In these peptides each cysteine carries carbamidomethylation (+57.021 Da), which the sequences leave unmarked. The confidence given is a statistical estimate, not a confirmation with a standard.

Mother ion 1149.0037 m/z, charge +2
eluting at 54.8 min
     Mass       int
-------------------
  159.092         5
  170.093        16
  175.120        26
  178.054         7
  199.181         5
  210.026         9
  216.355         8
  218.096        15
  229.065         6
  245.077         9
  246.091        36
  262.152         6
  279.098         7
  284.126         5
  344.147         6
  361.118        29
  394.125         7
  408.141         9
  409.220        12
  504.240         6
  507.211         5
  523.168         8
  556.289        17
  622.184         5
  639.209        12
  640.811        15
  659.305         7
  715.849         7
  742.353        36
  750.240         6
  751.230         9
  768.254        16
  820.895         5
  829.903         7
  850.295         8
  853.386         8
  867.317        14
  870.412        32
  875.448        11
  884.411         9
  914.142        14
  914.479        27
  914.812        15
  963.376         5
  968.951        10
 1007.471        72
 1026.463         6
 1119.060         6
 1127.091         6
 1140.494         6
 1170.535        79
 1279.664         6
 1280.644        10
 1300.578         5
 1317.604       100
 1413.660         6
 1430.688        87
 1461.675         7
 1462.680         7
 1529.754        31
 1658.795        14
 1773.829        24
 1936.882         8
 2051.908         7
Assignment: NMDYDEVLFYHQGEFFSR
Posterior probability: 99%
Alternatives: -
Error: +1.4 ppm
Matched intensity: 81%
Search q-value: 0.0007
From protein: Putative dioxygenase VC_1345 (NITINOP_0952, A0A0S4KNI7)
Residues: 285-302
Species: Candidatus Nitrospira
Stretches of unproven order: N1-M2, G13-E14
Ions assigned:
ion	m/z
y1	175.120
a2	218.096
b2-NH3	229.065
int. DE	245.077
b2	246.091
y2	262.152
int. DY	279.098
int. DEV	344.147
b3	361.118
int. DYD	394.125
int. YDE	408.141
y3	409.220
int. YDEV	507.211
int. DYDE	523.168
y4	556.289
b5-NH3	622.184
b5	639.209
y10++	659.305
y11++	715.849
y6	742.353
b6-H2O	750.240
b6-NH3	751.230
b6	768.254
y13-H2O++	820.895
y13++	829.903
b7-NH3	850.295
y7-NH3	853.386
b7	867.317
y7	870.412
b8-NH3	963.376
y15++	968.951
y8	1007.471
y16++	1026.463
precursor-NH3++	1140.494
y9	1170.535
y10-NH3	1300.578
y10	1317.604
y11-NH3	1413.660
y11	1430.688
y12	1529.754
y13	1658.795
y14	1773.829
y15	1936.882
y16	2051.908

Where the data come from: Origin (species): Candidatus Nitrospira inopinata. Protein cleavage by trypsin. MS instrument: Q Exactive HF | fragmentation: HCD.